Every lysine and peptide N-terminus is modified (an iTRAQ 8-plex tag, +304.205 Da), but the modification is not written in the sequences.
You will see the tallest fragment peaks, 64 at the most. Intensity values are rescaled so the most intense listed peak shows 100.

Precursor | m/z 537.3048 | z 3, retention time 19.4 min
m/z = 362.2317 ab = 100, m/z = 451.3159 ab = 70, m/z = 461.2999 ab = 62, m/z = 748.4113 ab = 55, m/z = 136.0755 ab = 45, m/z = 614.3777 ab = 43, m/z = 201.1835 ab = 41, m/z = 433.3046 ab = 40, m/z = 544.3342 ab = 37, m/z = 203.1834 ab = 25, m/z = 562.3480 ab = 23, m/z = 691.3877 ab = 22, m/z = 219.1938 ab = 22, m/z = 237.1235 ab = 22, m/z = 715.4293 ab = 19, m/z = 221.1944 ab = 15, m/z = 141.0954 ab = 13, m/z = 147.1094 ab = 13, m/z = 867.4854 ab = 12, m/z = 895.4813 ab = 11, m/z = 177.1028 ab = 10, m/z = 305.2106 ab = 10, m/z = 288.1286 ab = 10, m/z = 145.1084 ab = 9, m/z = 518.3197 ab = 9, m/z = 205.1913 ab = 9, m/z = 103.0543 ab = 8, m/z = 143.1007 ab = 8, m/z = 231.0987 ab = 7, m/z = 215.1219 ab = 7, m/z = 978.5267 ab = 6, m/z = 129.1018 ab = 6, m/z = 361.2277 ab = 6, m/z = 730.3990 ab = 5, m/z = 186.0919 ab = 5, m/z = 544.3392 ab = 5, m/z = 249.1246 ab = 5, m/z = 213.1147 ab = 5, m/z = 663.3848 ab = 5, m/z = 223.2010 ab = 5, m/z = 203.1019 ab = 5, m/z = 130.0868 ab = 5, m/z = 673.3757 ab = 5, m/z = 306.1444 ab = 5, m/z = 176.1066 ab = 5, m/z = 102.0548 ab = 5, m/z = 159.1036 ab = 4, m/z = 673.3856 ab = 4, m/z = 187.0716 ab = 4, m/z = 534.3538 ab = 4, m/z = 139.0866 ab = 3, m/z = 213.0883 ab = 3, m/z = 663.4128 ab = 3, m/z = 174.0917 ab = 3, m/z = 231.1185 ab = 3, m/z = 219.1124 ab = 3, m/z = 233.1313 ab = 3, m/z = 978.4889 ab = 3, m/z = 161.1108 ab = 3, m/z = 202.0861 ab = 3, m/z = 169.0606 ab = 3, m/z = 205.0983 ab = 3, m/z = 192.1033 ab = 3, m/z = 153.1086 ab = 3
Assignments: 451.3159: y1 +K | 614.3777: y2 +Y | 715.4293: y3 +T | 362.2317: b1 +G | 461.2999: b2 +V | 562.3480: b3 +T | 691.3877: b4 +E | 748.4113: b5 +G | 895.4813: b6 +F | 544.3392: b3-H2O | 673.3856: b4-H2O | 730.3990: b5-H2O | 433.3046: a2 | 534.3538: a3 | 663.3848: a4 | 867.4854: a6 | 169.0606: EG-H2O internal | 177.1028: GF-CO internal | 187.0716: EG internal | 203.1019: TE-CO internal | 205.0983: GF internal | 213.0883: TE-H2O internal | 231.0987: TE internal | 249.1246: FT internal | 288.1286: GFT-H2O internal | 306.1444: GFT internal | 102.0548: imm(E) | 136.0755: imm(Y) | 305.2106: whole tag
Assignment: GVTEGFTYK (very high, 99%)
Formula: C60[13C]14H116N16[15N]2O21
Calculated monoisotopic mass: 1608.8973 Da
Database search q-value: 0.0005
Species: Thermococcus eurythermalis
Measured neutral mass: 1608.893 Da
Order not shown by the fragments: none

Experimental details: The material is from Thermococcus eurythermalis. Sample conditions: strain: A501; material: cells; medium: Thermococcales rich medium; time: mid-exponential phase; mixed conditions: pH 4, pH 7 (control), pH 9; genome: CP008887-CP008888. Proteolysis: trypsin. Acquisition instrument: TripleTOF 5600.